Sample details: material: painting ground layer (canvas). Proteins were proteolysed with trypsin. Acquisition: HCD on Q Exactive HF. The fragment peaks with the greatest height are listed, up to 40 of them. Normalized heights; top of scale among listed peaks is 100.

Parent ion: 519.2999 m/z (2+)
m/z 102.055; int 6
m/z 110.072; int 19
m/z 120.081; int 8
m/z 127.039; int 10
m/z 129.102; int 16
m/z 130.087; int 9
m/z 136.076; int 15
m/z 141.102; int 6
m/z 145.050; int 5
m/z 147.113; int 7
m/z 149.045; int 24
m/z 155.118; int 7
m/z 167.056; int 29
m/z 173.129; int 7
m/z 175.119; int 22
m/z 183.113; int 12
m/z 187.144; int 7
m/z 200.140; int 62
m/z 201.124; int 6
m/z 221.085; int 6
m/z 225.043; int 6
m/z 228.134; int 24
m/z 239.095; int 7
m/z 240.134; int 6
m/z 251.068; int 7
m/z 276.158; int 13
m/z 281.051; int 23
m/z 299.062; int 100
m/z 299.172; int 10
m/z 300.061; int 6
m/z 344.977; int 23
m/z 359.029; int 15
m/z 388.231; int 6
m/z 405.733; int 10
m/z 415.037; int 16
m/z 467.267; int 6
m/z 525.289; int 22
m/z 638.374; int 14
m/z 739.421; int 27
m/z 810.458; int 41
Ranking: {"NLATIHNVR": 0.99}
Mods: none | Molecular formula: C44H76N16O13 | Calculated monoisotopic mass: 1036.5778 Da | Explained intensity: 39% | Bonds covered: 6 of 8 | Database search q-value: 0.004 | Precursor neutral mass: 1036.585 Da | Order not fixed by the main ion series: N1-L2, N7-V8
Peaks accounted for:
  200.140 a(2)+
  810.458 y(7)+
  739.421 y(6)+
  228.134 b(2)+
  175.119 y(1)+
  525.289 y(4)+
  110.072 imm. H
  638.374 y(5)+
  405.733 y(7)++
  299.172 b(3)+
  388.231 y(3)+